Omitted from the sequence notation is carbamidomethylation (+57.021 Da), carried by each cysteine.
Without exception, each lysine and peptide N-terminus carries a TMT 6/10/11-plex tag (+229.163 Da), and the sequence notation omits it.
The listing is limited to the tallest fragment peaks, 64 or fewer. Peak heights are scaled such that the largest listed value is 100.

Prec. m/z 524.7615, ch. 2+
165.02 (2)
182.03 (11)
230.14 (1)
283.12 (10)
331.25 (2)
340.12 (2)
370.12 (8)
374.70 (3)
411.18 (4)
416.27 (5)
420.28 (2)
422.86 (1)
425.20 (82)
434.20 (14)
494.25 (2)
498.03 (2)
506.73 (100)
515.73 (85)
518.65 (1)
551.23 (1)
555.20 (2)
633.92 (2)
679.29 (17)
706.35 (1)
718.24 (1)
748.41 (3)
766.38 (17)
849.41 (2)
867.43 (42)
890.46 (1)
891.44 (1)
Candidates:
  TYGQSTY - 99%
Formula: C44[13C]4H70N9[15N]O16
Monoisotopic mass: 1047.5076 Da
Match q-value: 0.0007
Taxon: Homo sapiens
Specificity: one end was not made by the enzyme
Order not fixed by the main ion series: T1-Y2
Interpreted peaks:
165.02 (2) <y1-NH3>
182.03 (11) <y1>
230.14 (1) <?>
283.12 (10) <y2>
331.25 (2) <?>
340.12 (2) <?>
370.12 (8) <y3>
374.70 (3) <?>
411.18 (4) <?>
416.27 (5) <?>
420.28 (2) <?>
422.86 (1) <?>
425.20 (82) <?>
434.20 (14) <?>
494.25 (2) <b2>
498.03 (2) <y4>
506.73 (100) <?>
515.73 (85) <precursor-H2O^2>
518.65 (1) <?>
551.23 (1) <b3>
555.20 (2) <?>
633.92 (2) <?>
679.29 (17) <b4>
706.35 (1) <?>
718.24 (1) <?>
748.41 (3) <b5-H2O>
766.38 (17) <b5>
849.41 (2) <b6-H2O>
867.43 (42) <b6>
890.46 (1) <?>
891.44 (1) <?>

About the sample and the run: The sample was prepared from Homo sapiens. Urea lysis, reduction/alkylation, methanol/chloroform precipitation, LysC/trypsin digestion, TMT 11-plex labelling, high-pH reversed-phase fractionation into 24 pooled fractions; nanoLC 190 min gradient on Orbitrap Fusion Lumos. Conditions of this sample: run type: fraction series; strain: Jurkat; material: cells; health: T-cell acute lymphoblastic leukemia cell line; time: 4 hours; tmt channels: vehicle (DMSO) x3, ALV1 1 µM, ALV2 1 µM; fraction: 5. The digesting enzyme was trypsin. The instrument in this experiment was Orbitrap Fusion Lumos; ions were fragmented by CID. MS2 resolution: low (0.5 m/z tolerance).